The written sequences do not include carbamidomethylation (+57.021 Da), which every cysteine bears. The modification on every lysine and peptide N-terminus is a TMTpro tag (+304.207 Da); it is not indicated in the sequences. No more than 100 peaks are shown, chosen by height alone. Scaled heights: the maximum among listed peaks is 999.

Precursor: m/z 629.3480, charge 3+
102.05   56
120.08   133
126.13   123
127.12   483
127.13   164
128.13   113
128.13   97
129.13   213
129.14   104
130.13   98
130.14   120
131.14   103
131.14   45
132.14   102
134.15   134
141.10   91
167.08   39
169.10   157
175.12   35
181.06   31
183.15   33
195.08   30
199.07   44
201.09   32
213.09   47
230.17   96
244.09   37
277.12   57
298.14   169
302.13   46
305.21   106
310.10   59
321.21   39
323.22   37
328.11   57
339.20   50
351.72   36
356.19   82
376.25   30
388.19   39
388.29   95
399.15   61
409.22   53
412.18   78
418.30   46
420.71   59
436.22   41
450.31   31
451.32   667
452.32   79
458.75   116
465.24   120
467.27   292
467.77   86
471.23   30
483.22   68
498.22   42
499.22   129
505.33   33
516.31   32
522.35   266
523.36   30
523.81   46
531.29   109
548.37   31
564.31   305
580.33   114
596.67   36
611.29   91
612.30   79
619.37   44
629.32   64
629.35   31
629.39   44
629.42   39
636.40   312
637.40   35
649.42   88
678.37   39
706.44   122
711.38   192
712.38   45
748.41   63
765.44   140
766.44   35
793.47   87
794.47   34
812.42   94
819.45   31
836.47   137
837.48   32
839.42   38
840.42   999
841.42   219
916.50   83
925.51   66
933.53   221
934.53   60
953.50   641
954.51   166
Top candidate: CVFELPAENAK
Estimated confidence: high
PTMs: only the fixed ones | Formula: C72[13C]14H138N16[15N]4O24S | Calculated monoisotopic mass: 1885.0265 Da | Intensity explained: 77% | Backbone bonds with an ion: 10 of 10 | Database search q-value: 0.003
What each peak is:
* 102.05 = immonium E
* 120.08 = immonium F
* 126.13 = tag reporter
* 127.12 = tag reporter
* 127.13 = tag reporter
* 128.13 = tag reporter
* 128.13 = tag reporter
* 129.13 = tag reporter
* 129.14 = tag reporter
* 130.13 = tag reporter
* 130.14 = tag reporter
* 131.14 = tag reporter
* 131.14 = tag reporter
* 132.14 = tag reporter
* 134.15 = tag reporter
* 141.10 = internal-PA-CO
* 169.10 = internal-PA
* 201.09 = internal-AE
* 244.09 = internal-EN
* 277.12 = internal-FE
* 298.14 = internal-PAE
* 305.21 = intact tag
* 412.18 = internal-PAEN
* 451.32 = y1
* 452.32 = y1 isotope
* 458.75 = y6-NH3 2+
* 465.24 = b1
* 467.27 = y6 2+
* 467.77 = y6 2+ isotope
* 483.22 = internal-PAENA
* 505.33 = y2-NH3
* 522.35 = y2
* 523.36 = y2 isotope
* 523.81 = y7 2+
* 564.31 = b2
* 619.37 = y3-NH3
* 636.40 = y3
* 637.40 = y3 isotope
* 711.38 = b3
* 712.38 = b3 isotope
* 748.41 = y4-NH3
* 765.44 = y4
* 766.44 = y4 isotope
* 812.42 = a4
* 819.45 = y5-NH3
* 836.47 = y5
* 837.48 = y5 isotope
* 840.42 = b4
* 841.42 = b4 isotope
* 916.50 = y6-NH3
* 925.51 = a5
* 933.53 = y6
* 934.53 = y6 isotope
* 953.50 = b5
* 954.51 = b5 isotope

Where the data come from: Recorded for this sample: fraction: 6. Proteins were subjected to digestion with trypsin. Note that fragmentation was by HCD.